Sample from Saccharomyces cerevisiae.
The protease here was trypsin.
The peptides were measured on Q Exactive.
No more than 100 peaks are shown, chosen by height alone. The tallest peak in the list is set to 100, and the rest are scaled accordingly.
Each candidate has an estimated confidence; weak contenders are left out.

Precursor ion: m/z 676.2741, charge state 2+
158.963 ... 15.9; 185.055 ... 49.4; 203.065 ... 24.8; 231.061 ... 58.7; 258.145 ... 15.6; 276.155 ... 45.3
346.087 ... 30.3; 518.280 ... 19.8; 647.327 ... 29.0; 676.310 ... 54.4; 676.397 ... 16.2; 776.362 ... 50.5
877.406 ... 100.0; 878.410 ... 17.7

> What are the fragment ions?
203.065 [a(2)]; 231.061 [b(2)]; 258.145 [y(2)-H2O]; 276.155 [y(2)]; 346.087 [b(3)]; 518.280 [y(4)]; 647.327 [y(5)]; 776.362 [y(6)]; 877.406 [y(7)]; 878.410 [y(7) M+1]

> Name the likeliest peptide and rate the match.
* DDDETEELEEK, firm